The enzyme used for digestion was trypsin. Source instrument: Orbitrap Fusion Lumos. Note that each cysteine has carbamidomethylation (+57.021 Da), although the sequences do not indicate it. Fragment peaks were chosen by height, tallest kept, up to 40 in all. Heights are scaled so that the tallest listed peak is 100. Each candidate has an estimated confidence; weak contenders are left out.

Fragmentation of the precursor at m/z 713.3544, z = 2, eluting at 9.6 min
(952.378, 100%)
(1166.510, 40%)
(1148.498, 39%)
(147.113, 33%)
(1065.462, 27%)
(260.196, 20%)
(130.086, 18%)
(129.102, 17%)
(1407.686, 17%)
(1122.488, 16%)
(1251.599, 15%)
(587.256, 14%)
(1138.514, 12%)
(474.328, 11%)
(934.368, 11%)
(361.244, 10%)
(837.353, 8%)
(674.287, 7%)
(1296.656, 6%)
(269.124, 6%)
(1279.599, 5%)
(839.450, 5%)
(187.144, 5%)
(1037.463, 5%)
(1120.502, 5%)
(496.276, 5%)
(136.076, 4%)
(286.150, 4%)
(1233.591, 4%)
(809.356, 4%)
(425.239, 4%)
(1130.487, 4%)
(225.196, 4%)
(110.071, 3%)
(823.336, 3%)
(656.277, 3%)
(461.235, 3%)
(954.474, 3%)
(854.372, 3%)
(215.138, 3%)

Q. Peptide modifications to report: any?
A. No, nothing to report.

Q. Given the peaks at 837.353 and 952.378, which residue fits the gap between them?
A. Subtraction gives 115.025, which matches the residue mass of aspartate (D) (115.027).

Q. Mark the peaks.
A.
- y1-H2O, 129.102
- y1-NH3, 130.086
- imm(Y), 136.076
- y1, 147.113
- LT-CO internal, 187.144
- LT internal, 215.138
- y2, 260.196
- b2-NH3, 269.124
- b2, 286.150
- y3, 361.244
- y4, 474.328
- b4, 587.256
- b5-H2O, 656.277
- b5, 674.287
- a6, 809.356
- b6, 837.353
- y7, 839.450
- b7-H2O, 934.368
- b7, 952.378
- y8, 954.474
- a8, 1037.463
- b8, 1065.462
- a9, 1138.514
- b9-H2O, 1148.498
- b9, 1166.510
- a10, 1251.599
- b10, 1279.599
- y10, 1296.656

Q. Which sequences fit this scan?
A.
  ERWDSYDLTIK 0.99

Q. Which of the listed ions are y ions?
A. y1, y2, y3, y4, y7, y8 and y10.